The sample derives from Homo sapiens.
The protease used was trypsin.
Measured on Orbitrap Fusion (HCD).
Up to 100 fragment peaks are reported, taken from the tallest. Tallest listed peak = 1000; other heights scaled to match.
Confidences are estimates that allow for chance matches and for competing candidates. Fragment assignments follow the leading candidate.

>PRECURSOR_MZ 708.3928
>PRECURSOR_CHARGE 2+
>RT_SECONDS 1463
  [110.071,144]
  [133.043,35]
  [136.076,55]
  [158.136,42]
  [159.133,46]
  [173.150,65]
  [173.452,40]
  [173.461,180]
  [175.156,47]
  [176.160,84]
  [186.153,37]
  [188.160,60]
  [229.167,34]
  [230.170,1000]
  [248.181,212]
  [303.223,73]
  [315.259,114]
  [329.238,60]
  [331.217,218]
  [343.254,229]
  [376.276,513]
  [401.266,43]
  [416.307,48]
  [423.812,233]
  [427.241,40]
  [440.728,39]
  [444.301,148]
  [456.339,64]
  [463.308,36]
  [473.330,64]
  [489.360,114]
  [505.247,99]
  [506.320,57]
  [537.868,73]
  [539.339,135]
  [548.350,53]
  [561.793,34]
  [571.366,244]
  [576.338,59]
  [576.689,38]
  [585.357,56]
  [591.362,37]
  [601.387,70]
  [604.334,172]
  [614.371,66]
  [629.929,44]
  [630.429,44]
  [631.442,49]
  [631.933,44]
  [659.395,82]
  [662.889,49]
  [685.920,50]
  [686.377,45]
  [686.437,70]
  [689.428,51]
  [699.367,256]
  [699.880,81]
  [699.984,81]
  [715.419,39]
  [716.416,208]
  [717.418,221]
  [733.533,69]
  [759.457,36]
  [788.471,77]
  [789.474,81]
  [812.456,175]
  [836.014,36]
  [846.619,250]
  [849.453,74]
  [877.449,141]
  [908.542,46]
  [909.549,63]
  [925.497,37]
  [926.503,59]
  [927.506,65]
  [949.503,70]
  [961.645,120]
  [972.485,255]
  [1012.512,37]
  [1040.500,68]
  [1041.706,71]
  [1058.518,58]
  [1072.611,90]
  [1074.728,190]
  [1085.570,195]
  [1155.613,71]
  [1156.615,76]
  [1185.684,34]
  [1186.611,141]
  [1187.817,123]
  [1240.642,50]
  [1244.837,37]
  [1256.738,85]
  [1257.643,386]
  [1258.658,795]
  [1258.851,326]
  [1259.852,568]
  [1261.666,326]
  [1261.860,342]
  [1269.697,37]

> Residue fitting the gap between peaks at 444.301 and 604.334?
Observed difference: 160.033. Matching residue: cysteine (C) with carbamidomethylation. Residue mass: 160.031.

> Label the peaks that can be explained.
y1+ +K(+229.16)	376.28
y2+ +Y	539.34
y3+ +C(+57.02)	699.37
y4+ +L	812.46
y5+ +C(+57.02)	972.49
y6+ +L	1085.57
b1+ +(+229.16)-T	331.22
b2+ +L	444.30
b3+ +C(+57.02)	604.33
b4+ +L	717.42
b5+ +C(+57.02)	877.45
b6+ +Y	1040.50
a1+	303.22
a2+	416.31
a3+	576.34
a5+	849.45
a6+	1012.51
p-NH3++	699.88
imm(C(cam))	133.04
imm(Y)	136.08
tag ion	230.17

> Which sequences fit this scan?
{"(+229.16)-TLC(+57.02)LC(+57.02)YK(+229.16)": 0.99}